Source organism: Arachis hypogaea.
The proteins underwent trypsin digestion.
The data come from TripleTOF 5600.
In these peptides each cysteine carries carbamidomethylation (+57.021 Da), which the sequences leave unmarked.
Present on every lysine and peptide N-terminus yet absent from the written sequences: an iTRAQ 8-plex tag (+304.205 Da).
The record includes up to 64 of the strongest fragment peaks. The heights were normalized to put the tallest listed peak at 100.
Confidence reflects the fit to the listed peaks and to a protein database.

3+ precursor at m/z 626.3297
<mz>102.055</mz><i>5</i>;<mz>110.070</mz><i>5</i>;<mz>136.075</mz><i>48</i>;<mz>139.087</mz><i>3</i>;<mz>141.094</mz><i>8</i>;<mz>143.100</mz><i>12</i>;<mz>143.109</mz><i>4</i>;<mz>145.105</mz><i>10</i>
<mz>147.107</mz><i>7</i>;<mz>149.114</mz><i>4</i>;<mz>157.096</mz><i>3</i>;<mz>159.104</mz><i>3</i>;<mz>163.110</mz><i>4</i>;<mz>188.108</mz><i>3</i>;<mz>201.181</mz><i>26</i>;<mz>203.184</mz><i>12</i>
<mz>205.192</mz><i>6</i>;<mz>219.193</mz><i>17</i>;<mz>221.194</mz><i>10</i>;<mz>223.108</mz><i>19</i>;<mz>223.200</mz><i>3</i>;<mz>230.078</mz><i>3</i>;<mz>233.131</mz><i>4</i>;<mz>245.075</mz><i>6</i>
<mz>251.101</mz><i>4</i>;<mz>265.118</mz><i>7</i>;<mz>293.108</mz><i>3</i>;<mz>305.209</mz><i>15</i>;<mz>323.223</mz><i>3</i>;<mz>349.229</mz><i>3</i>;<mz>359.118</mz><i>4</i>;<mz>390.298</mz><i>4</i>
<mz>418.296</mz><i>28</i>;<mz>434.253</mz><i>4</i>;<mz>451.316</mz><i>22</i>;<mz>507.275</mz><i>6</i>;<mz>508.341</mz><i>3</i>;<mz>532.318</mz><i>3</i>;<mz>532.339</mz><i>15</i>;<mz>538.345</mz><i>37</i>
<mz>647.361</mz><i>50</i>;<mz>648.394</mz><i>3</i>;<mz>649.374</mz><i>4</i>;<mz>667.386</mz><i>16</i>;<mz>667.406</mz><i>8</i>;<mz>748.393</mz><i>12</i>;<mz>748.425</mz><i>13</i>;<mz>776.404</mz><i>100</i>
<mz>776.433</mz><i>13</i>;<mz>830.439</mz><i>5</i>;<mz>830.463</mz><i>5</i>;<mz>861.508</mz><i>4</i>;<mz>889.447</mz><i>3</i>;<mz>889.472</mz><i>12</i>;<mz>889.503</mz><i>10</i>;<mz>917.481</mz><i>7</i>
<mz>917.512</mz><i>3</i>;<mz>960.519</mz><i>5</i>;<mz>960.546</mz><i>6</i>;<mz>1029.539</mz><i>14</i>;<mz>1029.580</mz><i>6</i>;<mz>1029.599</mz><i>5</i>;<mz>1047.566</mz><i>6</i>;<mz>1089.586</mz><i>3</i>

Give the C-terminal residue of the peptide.
Lysine (K)

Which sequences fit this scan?
LNDEIASYESK
Probability: 99%
Other candidates: none in contention

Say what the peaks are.
E immonium at 102.055, Y immonium at 136.075, internal SY-CO at 223.108, internal DE at 245.075, internal SY at 251.101, tag ion at 305.209, internal NDE at 359.118, a1 at 390.298, b1 at 418.296, y1 at 451.316, b2 at 532.339, y2 at 538.345, b3 at 647.361, y3-H2O at 649.374, y3 at 667.386, b4 at 776.404, y4 at 830.463, b5 at 889.503, y5 at 917.481, b6 at 960.519, b7-H2O at 1029.539, b7 at 1047.566